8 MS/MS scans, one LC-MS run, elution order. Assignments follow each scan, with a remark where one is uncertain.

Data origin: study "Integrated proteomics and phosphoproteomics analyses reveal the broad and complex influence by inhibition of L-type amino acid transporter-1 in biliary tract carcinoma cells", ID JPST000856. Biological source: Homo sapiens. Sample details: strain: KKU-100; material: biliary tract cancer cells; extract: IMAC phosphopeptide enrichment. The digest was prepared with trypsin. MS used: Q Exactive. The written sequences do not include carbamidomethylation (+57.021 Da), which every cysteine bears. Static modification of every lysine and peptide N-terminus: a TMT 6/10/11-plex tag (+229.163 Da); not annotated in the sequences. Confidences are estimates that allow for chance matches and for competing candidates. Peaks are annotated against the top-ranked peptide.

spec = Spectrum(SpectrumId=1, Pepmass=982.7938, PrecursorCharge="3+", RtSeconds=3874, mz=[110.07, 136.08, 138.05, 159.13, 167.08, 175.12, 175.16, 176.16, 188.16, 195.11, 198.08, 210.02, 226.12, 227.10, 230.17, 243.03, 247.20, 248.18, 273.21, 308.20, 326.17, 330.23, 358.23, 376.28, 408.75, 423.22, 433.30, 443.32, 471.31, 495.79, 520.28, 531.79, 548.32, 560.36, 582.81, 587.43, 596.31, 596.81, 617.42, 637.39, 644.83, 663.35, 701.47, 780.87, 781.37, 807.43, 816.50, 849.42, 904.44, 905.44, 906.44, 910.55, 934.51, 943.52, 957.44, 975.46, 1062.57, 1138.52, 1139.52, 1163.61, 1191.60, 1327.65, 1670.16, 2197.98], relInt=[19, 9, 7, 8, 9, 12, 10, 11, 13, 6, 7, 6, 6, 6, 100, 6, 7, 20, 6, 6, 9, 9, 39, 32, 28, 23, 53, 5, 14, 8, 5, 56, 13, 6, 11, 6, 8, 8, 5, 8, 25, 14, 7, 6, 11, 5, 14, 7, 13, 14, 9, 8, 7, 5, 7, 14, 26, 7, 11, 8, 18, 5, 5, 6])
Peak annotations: 376.28 y1+ +K, 433.30 y2+ +G, 548.32 y3+ +D, 663.35 y4+ +D, 849.42 y6+ +GE, 587.43 b1+ +K, 701.47 b2+ +N, 816.50 b3+ +D, 408.75 b3++, 1062.57 b5+ +MD, 531.79 b5++, 1191.60 b6+ +E, 596.31 b6++, 644.83 b7++ +P, 975.46 y8-H3PO4+, 1138.52 y9-H3PO4+, 780.87 y13-H3PO4++, 1163.61 a6+, 308.20 PPL internal, 326.17 PLD internal, 423.22 PPLD internal, 520.28 PPPLD internal, 136.08 imm Y, 230.17 cleaved tag, 596.81 b6++ iso1, 781.37 y13-H3PO4++ iso1
Peptide call: KNDMDEPPPLDYGS(ph)GEDDGK
Estimated confidence: high

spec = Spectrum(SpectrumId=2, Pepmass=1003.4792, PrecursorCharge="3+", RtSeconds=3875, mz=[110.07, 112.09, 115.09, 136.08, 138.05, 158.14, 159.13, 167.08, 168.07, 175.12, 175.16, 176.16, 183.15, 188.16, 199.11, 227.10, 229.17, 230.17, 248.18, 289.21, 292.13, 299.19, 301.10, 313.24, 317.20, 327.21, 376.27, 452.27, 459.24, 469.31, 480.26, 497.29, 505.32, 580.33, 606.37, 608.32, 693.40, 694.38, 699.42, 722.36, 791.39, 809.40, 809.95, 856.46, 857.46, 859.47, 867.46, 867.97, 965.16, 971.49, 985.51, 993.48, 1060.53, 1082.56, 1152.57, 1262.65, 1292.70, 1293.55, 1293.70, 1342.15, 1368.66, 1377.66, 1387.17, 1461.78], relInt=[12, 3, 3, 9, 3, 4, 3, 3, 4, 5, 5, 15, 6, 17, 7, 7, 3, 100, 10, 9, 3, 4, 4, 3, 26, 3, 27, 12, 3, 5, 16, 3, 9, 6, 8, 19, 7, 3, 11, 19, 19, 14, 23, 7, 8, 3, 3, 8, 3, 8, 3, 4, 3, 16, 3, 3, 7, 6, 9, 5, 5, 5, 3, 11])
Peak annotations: 376.27 y1+ +K, 505.32 y2+ +E, 606.37 y3+ +T, 693.40 y4+ +S, 856.46 y5+ +Y, 985.51 y6+ +E, 1082.56 y7+ +P, 1292.70 y9+ +PL, 809.95 y12++ +GIR, 867.46 y13++ +D, 317.20 b1+ +S, 480.26 b2+ +Y, 608.32 b3+ +Q, 722.36 b4+ +N, 809.40 b5+ +S, 993.48 b7+ +PS, 791.39 b5-H2O+, 289.21 a1+, 452.27 a2+, 580.33 a3+, 199.11 PE-CO internal, 227.10 PE internal, 292.13 YQ internal, 327.21 GIR internal, 112.09 imm R-NH3, 136.08 imm Y, 230.17 cleaved tag, 1293.70 y9+ iso1
Peptide call: SYQNSPSS(ph)DDGIRPLPEYSTEK
Estimated confidence: medium
Close rivals: SYQNSPS(ph)SDDGIRPLPEYSTEK (very low)
Localization is not certain.

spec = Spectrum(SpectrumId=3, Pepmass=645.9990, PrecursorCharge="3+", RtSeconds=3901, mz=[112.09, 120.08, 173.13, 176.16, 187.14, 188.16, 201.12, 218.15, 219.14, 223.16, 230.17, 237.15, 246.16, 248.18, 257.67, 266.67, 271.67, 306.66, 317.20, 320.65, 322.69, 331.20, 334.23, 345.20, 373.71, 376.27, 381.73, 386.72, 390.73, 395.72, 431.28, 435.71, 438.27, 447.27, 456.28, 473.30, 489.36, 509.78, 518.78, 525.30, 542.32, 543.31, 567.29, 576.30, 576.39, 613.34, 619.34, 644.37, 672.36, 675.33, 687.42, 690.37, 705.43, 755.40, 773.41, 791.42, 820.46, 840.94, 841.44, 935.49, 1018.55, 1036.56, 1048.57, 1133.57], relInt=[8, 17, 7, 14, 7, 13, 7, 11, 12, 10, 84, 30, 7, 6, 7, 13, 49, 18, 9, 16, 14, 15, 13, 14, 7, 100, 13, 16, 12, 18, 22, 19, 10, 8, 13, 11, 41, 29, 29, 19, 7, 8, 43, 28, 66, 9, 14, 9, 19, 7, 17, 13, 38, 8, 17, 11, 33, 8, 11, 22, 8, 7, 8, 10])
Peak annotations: 376.27 y1+ +K, 489.36 y2+ +L, 576.39 y3+ +S, 705.43 y4+ +E, 820.46 y5+ +D, 935.49 y6+ +D, 1048.57 y7+ +L, 317.20 b1+ +S, 473.30 b2+ +R, 237.15 b2++, 320.65 b3++ +S(ph), 687.42 y4-H2O+, 456.28 b2-NH3+, 542.32 b3-H3PO4+, 271.67 b3-H3PO4++, 345.20 b4-H3PO4++, 395.72 b5-H3PO4++, 435.71 b5-H2O++, 1018.55 b7-H3PO4+, 509.78 b7-H3PO4++, 1133.57 b8-H3PO4+, 567.29 b8-H3PO4++, 675.33 b10-H3PO4++, 613.34 precursor-H3PO4+++, 173.13 SL-CO internal, 201.12 SL internal, 112.09 imm R-NH3, 120.08 imm F, 230.17 cleaved tag
Peptide call: SRS(ph)FTLDDESLK
Estimated confidence: high

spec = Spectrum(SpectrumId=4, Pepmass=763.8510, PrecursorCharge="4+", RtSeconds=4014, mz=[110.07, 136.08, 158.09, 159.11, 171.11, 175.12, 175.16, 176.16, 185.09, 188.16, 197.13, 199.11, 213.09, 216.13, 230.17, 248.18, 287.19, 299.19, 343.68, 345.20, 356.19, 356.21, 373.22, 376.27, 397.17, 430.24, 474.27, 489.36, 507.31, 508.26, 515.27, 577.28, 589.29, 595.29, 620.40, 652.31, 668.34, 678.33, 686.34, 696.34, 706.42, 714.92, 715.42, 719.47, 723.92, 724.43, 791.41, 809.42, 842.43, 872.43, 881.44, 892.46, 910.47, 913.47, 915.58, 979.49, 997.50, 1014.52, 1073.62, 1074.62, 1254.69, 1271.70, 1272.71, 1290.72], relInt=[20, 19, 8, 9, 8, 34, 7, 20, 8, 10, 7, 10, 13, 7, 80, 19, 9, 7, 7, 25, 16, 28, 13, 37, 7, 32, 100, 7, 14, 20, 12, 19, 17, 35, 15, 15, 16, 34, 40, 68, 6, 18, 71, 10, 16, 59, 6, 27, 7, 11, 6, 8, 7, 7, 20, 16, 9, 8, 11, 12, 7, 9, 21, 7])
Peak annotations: 175.12 y1+ +R, 373.22 y3+ +PT, 474.27 y4+ +T, 589.29 y5+ +D, 686.34 y6+ +P, 343.68 y6++, 842.43 y8+ +GV, 913.47 y9+ +A, 1014.52 y10+ +T, 345.20 b1+ +D, 508.26 b2+ +Y, 595.29 b3+ +S, 696.34 b4+ +T, 809.42 b5+ +L, 910.47 b6+ +T, 997.50 b7+ +S, 158.09 y1-NH3+, 356.19 y3-NH3+, 577.28 b3-H2O+, 678.33 b4-H2O+, 791.41 b5-H2O+, 892.46 b6-H2O+, 979.49 b7-H2O+, 668.34 a4+, 171.11 TP-CO internal, 185.09 PD-CO internal, 197.13 VP internal, 199.11 TP internal, 213.09 PD internal, 110.07 imm H, 136.08 imm Y, 230.17 cleaved tag
Peptide call: DYSTLTSVS(ph)SHDS(ph)RLTAGVPDTPTR
Estimated confidence: very low
Close rivals: DYSTLTSVSS(ph)HDS(ph)RLTAGVPDTPTR (very low); DYSTLTSVS(ph)S(ph)HDSRLTAGVPDTPTR (very low)
Localization is not certain.

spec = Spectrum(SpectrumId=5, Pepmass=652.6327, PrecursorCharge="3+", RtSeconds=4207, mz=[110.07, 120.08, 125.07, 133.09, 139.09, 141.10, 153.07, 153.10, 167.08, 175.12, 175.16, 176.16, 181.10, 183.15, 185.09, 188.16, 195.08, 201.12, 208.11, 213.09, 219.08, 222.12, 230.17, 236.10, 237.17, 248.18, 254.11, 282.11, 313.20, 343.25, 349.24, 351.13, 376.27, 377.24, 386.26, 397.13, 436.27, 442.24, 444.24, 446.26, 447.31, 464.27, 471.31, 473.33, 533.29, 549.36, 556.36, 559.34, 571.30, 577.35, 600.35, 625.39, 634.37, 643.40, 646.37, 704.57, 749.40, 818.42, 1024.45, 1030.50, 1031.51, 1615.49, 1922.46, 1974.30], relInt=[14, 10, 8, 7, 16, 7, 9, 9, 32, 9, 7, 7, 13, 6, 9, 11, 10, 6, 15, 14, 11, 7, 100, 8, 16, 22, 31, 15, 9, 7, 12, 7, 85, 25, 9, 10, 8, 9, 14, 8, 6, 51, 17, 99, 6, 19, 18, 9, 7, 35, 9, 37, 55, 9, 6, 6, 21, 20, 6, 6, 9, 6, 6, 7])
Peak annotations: 376.27 y1+ +K, 473.33 y2+ +P, 237.17 y2++, 377.24 b1+ +F, 464.27 b2+ +S, 577.35 b3+ +I, 634.37 b4+ +G, 749.40 b5+ +D, 556.36 y3-H3PO4+, 643.40 y4-H3PO4+, 446.26 b2-H2O+, 559.34 b3-H2O+, 818.42 b6-H3PO4+, 1030.50 b8-H3PO4+, 349.24 a1+, 436.27 a2+, 549.36 a3+, 185.09 PD-CO internal, 201.12 SI internal, 213.09 PD internal, 120.08 imm F, 230.17 cleaved tag
Peptide call: FSIGDS(ph)PDSST(ph)PK
Estimated confidence: fairly high
Close rivals: FSIGDS(ph)PDSS(ph)TPK (very low); FSIGDSPDS(ph)ST(ph)PK (very low)
Localization is not certain.

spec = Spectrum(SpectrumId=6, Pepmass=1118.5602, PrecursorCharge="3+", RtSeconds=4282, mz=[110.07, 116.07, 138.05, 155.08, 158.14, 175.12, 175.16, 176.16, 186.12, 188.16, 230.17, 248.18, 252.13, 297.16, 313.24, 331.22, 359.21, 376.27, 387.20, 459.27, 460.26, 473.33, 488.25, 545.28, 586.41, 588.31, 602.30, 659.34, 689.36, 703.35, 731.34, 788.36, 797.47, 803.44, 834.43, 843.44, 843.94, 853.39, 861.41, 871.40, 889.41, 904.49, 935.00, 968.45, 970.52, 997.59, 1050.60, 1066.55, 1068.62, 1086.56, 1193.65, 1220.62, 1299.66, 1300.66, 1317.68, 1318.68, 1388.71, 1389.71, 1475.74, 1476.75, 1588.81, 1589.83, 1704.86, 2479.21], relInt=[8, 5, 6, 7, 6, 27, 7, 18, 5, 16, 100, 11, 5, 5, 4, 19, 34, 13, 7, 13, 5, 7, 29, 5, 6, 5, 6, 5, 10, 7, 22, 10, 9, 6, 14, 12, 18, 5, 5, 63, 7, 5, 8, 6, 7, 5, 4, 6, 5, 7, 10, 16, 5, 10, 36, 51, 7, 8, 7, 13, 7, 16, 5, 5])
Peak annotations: 175.12 y1+ +R, 459.27 y4+ +NVA, 588.31 y5+ +E, 689.36 y6+ +T, 1066.55 y9+ +YTL, 1220.62 y11+ +PG, 1317.68 y12+ +P, 659.34 y12++, 1388.71 y13+ +A, 1475.74 y14+ +S, 359.21 b1+ +E, 488.25 b2+ +E, 545.28 b3+ +G, 602.30 b4+ +G, 731.34 b5+ +E, 788.36 b6+ +G, 1299.66 y12-H2O+, 1300.66 y12-NH3+, 871.40 b7-H3PO4+, 968.45 b8-H3PO4+, 834.43 b12-H3PO4++, 331.22 a1+, 460.26 a2+, 703.35 a5+, 155.08 PG internal, 252.13 PPG internal, 797.47 PVKQD internal, 230.17 cleaved tag, 1318.68 y12+ iso1, 1389.71 y13+ iso1
Peptide call: EEGGEGT(ph)PVKQDLSAPPGYTLTENVAR
Estimated confidence: fairly high
Close rivals: EEGGEGTPVKQDLS(ph)APPGYTLTENVAR (very low)
Localization is not certain.

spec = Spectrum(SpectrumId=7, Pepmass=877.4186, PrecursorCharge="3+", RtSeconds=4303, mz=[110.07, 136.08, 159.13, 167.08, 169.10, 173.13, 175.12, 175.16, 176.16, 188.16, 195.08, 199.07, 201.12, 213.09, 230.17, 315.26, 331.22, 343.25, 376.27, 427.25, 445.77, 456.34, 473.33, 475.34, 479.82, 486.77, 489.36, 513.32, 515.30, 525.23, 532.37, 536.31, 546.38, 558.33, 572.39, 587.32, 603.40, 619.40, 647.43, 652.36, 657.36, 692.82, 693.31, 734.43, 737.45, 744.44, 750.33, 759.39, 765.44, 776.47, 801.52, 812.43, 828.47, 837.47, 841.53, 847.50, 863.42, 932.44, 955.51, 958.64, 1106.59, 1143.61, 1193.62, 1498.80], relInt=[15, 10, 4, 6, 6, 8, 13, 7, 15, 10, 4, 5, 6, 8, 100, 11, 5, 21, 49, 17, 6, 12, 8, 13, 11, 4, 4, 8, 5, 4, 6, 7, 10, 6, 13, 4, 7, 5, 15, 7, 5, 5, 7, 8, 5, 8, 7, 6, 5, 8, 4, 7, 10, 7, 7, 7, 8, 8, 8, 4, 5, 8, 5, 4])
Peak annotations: 376.27 y1+ +K, 475.34 y2+ +V, 603.40 y3+ +Q, 445.77 b5++, 136.08 imm Y, 230.17 cleaved tag
Peptide call: RIIYDSDSES(ph)EET(ph)LQVK
Estimated confidence: very low
Close rivals: RIIYDSDS(ph)ESEET(ph)LQVK (very low); RIIYDSDS(ph)ES(ph)EETLQVK (very low); RIIYDS(ph)DS(ph)ESEETLQVK (very low)
Localization is not certain.

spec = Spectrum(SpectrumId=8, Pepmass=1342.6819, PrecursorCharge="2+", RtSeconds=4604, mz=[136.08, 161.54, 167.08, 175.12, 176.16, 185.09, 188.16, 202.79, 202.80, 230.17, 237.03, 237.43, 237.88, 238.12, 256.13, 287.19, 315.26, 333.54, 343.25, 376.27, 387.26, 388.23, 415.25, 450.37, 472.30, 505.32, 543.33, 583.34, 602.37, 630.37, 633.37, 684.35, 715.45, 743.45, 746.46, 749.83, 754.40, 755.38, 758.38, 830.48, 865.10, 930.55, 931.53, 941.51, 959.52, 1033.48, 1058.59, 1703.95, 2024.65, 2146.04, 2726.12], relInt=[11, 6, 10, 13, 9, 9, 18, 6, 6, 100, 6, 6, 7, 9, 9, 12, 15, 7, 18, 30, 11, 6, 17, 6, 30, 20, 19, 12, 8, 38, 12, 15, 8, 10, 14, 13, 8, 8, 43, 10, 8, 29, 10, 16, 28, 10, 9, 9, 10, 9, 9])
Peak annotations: 376.27 y1+ +K, 505.32 y2+ +E, 633.37 y3+ +Q, 746.46 y4+ +L, 930.55 y6+ +PS, 343.25 b1+ +I, 472.30 b2+ +E, 543.33 b3+ +A, 630.37 b4+ +S, 743.45 b5+ +L, 830.48 b6+ +S, 959.52 b7+ +E, 1058.59 b8+ +V, 941.51 b7-H2O+, 315.26 a1+, 602.37 a4+, 715.45 a5+, 931.53 a7+, 230.17 cleaved tag
Peptide call: IEASLSEVS(ph)EAGASNPSLQEK
Estimated confidence: medium
Close rivals: IEASLSEVSEAGAS(ph)NPSLQEK (very low)
Localization is not certain.